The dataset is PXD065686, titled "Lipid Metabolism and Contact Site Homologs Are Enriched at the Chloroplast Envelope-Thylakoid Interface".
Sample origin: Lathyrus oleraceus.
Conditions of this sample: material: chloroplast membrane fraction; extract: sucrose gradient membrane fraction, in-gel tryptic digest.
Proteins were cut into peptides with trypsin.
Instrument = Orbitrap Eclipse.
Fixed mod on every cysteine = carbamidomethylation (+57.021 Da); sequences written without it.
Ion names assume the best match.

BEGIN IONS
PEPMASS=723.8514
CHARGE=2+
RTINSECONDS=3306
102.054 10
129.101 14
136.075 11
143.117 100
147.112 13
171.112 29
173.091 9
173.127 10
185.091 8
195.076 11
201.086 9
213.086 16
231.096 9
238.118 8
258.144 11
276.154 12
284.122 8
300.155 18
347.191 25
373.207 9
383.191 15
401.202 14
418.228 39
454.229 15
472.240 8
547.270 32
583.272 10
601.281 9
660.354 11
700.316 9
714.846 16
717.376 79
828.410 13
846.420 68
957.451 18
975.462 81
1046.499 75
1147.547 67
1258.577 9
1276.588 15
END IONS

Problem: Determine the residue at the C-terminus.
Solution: K, that is, lysine.

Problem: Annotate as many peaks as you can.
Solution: y_1 +K 147.112, y_2 +E 276.154, y_3 +A 347.191, y_4 +A 418.228, y_5 +E 547.270, y_6 +L 660.354, y_7 +G 717.376, y_8 +Q[Deamidated] 846.420, y_9 +E 975.462, y_10 +A 1046.499, y_11 +T 1147.547, y_12 +E 1276.588, b_2 +GL 171.112, b_3 +E 300.155, b_4 +T 401.202, b_5 +A 472.240, b_6 +E 601.281, y_1-18 129.101, y_2-18 258.144, y_8-18 828.410, y_9-18 957.451, y_12-18 1258.577, b_4-18 383.191, b_5-18 454.229, b_6-18 583.272, a_2 143.117, a_4 373.207, p-18(2+) 714.846, internal TA 173.091, internal AE 201.086, internal ET-18 213.086, internal ET 231.096, imm(E) 102.054

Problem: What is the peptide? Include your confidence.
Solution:
#1 GLETAEQ[Deamidated]GLEAAEK (99%)

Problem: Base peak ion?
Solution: m/z: 143.117 | Ion: a_2 | Description: the first 2 residues (GL), charge 1+, minus CO

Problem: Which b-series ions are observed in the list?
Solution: b2, b3, b4, b5 and b6.

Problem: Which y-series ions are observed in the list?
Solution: y1, y2, y3, y4, y5, y6, y7, y8, y9, y10, y11 and y12.

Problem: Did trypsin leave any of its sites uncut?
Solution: No.